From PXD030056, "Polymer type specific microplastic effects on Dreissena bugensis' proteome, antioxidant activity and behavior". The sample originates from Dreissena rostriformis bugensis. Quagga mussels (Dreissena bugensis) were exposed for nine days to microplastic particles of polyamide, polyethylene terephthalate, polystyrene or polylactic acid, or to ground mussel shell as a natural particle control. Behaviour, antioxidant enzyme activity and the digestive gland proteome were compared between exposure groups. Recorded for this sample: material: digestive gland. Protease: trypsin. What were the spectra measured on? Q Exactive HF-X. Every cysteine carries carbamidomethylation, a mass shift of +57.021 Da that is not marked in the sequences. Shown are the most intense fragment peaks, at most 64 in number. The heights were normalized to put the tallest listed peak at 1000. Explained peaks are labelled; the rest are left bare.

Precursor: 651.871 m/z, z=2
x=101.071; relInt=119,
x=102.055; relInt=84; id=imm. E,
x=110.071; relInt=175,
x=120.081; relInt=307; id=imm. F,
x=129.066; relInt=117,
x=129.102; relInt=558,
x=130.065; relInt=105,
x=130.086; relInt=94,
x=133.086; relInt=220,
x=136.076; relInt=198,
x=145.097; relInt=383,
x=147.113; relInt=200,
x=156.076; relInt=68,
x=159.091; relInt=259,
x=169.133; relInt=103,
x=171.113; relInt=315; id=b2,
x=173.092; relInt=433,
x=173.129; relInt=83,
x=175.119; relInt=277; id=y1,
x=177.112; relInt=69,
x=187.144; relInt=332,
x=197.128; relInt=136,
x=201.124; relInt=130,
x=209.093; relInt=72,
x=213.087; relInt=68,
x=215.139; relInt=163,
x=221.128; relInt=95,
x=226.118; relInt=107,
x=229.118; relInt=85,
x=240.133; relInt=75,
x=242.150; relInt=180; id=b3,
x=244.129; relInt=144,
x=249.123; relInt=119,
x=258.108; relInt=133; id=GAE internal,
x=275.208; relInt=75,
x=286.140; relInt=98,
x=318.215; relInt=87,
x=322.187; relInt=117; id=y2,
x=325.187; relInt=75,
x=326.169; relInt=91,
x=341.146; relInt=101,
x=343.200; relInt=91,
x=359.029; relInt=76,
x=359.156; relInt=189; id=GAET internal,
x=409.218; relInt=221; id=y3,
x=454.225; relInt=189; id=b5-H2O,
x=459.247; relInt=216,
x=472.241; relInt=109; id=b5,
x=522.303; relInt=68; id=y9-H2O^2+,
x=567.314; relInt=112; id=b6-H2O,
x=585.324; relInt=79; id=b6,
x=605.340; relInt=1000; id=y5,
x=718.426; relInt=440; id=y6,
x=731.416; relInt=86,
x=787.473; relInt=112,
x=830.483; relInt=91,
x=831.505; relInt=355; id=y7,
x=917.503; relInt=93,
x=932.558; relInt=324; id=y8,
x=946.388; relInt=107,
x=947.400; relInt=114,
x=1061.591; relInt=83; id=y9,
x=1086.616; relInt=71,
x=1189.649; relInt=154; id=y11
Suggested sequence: IGAETLLPVSFR, probability 99%
Formula: C60H99N15O17 | Share of listed intensity explained: 43% | Protein: U5 small nuclear ribonucleoprotein 200 kDa helicase (DPMN_166285, A0A9D4EYC9) | Position in protein: 1278-1289 | Measured neutral mass: 1301.727 Da | Peptide ends: one end was not made by the enzyme